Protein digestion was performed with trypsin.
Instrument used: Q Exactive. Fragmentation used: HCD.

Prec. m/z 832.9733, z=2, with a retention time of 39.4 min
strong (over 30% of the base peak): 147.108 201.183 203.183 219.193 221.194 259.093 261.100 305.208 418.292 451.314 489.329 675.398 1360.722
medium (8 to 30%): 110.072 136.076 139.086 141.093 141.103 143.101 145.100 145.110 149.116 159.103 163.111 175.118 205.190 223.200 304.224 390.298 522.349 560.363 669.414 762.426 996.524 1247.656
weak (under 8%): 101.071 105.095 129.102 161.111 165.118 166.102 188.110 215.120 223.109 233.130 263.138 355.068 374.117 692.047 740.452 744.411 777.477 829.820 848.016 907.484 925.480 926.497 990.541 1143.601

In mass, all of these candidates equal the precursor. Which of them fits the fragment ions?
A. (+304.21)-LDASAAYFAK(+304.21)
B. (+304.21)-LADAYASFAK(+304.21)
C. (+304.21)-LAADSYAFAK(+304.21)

(C)

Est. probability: 0.99
Peaks accounted for:
b1: 418.292
y1: 451.314
b2: 489.329
b4: 675.398
cleaved tag: 305.208
y2: 522.349
a1: 390.298
b7: 996.524
b5: 762.426
y3: 669.414
immonium Y: 136.076
y9: 1247.656
b3: 560.363
b6: 925.480
y4: 740.452
y6: 990.541
b8: 1143.601
b5-H2O: 744.411
b6-H2O: 907.484